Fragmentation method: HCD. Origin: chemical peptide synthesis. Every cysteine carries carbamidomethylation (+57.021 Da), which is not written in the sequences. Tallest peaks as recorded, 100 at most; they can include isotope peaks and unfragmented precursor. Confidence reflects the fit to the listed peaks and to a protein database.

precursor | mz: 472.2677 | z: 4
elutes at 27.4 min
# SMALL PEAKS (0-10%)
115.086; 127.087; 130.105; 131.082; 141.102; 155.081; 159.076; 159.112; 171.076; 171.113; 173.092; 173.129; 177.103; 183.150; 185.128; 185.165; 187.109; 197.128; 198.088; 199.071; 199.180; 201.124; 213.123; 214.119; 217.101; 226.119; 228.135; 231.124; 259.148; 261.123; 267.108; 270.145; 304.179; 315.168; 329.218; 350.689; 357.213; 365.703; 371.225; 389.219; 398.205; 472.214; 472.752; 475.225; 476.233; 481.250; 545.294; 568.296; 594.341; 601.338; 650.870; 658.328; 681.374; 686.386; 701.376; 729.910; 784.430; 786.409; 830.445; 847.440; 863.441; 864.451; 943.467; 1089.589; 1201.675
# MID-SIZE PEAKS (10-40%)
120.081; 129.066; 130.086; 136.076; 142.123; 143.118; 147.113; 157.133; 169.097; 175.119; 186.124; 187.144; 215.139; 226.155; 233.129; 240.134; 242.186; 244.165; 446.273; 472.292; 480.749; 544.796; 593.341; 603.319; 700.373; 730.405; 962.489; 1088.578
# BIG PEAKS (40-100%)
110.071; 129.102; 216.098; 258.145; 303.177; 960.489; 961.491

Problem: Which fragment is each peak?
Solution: 175.119 y1 +R, 303.177 y2 +Q, 475.225 y4 +GD, 603.319 y5 +K, 700.373 y6 +P, 350.689 y6^2+, 863.441 y7 +Y, 960.489 y8 +P, 480.749 y8^2+, 1088.578 y9 +K, 544.796 y9^2+, 1201.675 y10 +I, 601.338 y10^2+, 650.870 y11^2+ +V, 686.386 y12^2+ +A, 729.910 y13^2+ +S, 215.139 b2 +IT, 943.467 y8-NH3, 197.128 b2-H2O, 187.144 a2, 240.134 VSA-H2O internal, 258.145 VSA internal, 315.168 TNV internal, 357.213 VSAV internal, 389.219 KPY internal, 398.205 PKGD internal, 136.076 imm Y, 259.148 VSA internal M+1, 304.179 y2 M+1, 481.250 y8^2+ M+1, 545.294 y9^2+ M+1, 701.376 y6 M+1, 730.405 y13^2+ M+1, 864.451 y7 M+1, 961.491 y8 M+1, 962.489 y8 M+2, 1089.589 y9 M+1

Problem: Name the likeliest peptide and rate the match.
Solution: ITNVSAVIKPYPKGDQR
Match probability: 99%